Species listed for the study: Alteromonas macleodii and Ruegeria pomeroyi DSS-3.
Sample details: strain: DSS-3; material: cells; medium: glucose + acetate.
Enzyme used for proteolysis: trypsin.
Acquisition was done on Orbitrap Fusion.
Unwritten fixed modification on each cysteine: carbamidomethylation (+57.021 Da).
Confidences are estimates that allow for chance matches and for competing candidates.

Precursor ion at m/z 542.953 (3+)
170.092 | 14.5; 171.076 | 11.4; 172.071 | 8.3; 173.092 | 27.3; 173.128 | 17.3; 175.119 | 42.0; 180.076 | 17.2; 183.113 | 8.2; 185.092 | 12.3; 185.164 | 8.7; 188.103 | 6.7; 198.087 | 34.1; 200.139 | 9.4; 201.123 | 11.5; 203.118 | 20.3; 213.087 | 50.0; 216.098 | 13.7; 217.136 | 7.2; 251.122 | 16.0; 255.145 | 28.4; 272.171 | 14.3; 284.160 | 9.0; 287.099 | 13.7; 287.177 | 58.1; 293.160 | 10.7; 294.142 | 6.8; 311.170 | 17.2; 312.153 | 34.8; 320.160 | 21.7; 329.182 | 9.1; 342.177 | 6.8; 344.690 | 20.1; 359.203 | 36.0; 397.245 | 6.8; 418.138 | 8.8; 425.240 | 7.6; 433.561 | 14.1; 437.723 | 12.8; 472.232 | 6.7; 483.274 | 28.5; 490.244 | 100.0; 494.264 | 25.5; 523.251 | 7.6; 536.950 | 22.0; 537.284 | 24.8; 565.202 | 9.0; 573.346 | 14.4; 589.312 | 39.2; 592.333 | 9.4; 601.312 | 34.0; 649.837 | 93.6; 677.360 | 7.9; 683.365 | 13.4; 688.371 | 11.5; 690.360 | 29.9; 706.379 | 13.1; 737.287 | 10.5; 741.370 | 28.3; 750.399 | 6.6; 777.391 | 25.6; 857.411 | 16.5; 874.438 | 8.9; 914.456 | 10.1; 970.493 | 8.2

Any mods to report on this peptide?
Negative.

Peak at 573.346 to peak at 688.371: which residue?
That is a gap of 115.025, so it matches aspartate (D) (residue mass 115.027).

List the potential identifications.
1) QSLPDVIADDIRER | 0.99

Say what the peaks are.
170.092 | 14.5 ?; 171.076 | 11.4 ?; 172.071 | 8.3 ?; 173.092 | 27.3 ?; 173.128 | 17.3 internal-SL-CO; 175.119 | 42.0 y(1)+; 180.076 | 17.2 ?; 183.113 | 8.2 internal-SL-H2O; 185.092 | 12.3 internal-PD-CO; 185.164 | 8.7 ?; 188.103 | 6.7 a(2)+; 198.087 | 34.1 b(2)-H2O+; 200.139 | 9.4 ?; 201.123 | 11.5 internal-SL; 203.118 | 20.3 ?; 213.087 | 50.0 internal-PD; 216.098 | 13.7 b(2)+; 217.136 | 7.2 ?; 251.122 | 16.0 ?; 255.145 | 28.4 ?; 272.171 | 14.3 ?; 284.160 | 9.0 ?; 287.099 | 13.7 ?; 287.177 | 58.1 y(4)++; 293.160 | 10.7 ?; 294.142 | 6.8 ?; 311.170 | 17.2 b(3)-H2O+; 312.153 | 34.8 b(3)-NH3+; 320.160 | 21.7 ?; 329.182 | 9.1 b(3)+; 342.177 | 6.8 ?; 344.690 | 20.1 y(5)++; 359.203 | 36.0 ?; 397.245 | 6.8 ?; 418.138 | 8.8 ?; 425.240 | 7.6 internal-LPDV; 433.561 | 14.1 y(11)+++; 437.723 | 12.8 y(7)++; 472.232 | 6.7 ?; 483.274 | 28.5 ?; 490.244 | 100.0 ?; 494.264 | 25.5 y(8)++; 523.251 | 7.6 b(5)-H2O+; 536.950 | 22.0 prec-H2O+++; 537.284 | 24.8 prec-H2O+++ M+1; 565.202 | 9.0 ?; 573.346 | 14.4 y(4)+; 589.312 | 39.2 ?; 592.333 | 9.4 ?; 601.312 | 34.0 y(10)++; 649.837 | 93.6 y(11)++; 677.360 | 7.9 ?; 683.365 | 13.4 ?; 688.371 | 11.5 y(5)+; 690.360 | 29.9 ?; 706.379 | 13.1 y(12)++; 737.287 | 10.5 ?; 741.370 | 28.3 ?; 750.399 | 6.6 ?; 777.391 | 25.6 ?; 857.411 | 16.5 y(7)-NH3+; 874.438 | 8.9 y(7)+; 914.456 | 10.1 ?; 970.493 | 8.2 y(8)-NH3+
Likely interfering peptide: TAFMNGDLSTVMSPR/3 at m/z 542.93, with b(2)+ 173.092, y(2)+ 272.171, b(3)+ 320.160, y(3)+ 359.203, y(4)+ 490.244, y(5)+ 589.312, y(6)+ 690.360, b(7)+ 737.287, y(7)+ 777.391